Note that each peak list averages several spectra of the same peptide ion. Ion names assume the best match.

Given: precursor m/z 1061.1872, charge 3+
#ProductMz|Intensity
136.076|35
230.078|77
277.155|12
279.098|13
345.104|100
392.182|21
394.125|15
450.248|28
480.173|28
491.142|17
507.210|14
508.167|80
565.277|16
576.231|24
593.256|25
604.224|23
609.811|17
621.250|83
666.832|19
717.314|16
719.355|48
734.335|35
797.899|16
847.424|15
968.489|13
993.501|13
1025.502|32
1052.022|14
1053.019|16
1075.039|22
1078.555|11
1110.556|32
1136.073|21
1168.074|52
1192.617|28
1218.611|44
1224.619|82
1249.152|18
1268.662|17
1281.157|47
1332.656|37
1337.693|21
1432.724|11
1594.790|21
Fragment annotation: 450.25 is y3, 565.28 is y4, 1218.61 is y10, 609.81 is y10++, 1332.66 is y11, 666.83 is y11++, 1594.79 is y13, 797.90 is y13++, 968.49 is y16++, 1025.50 is y17++, 1075.04 is y18++, 1110.56 is y19++, 1168.07 is y20++, 1224.62 is y21++, 1281.16 is y22++, 1337.69 is y23++, 230.08 is b2, 345.10 is b3, 508.17 is b4, 621.25 is b5, 734.34 is b6, 847.42 is b7, 1268.66 is y11-CH4SO, 993.50 is y17-CH4SO++, 1078.56 is y19-CH4SO++, 1136.07 is y20-CH4SO++, 1192.62 is y21-CH4SO++, 1249.15 is y22-CH4SO++, 491.14 is b4-NH3, 604.22 is b5-NH3, 717.31 is b6-NH3, 480.17 is a4, 593.26 is a5, 277.16 is internal-YL, 279.10 is internal-DY, 392.18 is internal-DYL, 394.13 is internal-DDY, 507.21 is internal-DDYL, 136.08 is imm Y
Best candidate: NDDYLILDAVNNQVYVNPTNEVIDKM(ox)R
P(correct): 0.99
PTMs: oxidation on M26 | Formula: C137H217N37O48S | Calculated mass: 3180.5397 Da | Explained intensity: 92% | Protein's organism: Escherichia coli | Stretches of unproven order: N1-D2, N12-V14, Y15-V16, P18-I23, K25-R27

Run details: The sample was prepared from Escherichia coli. Fragmentation method: HCD.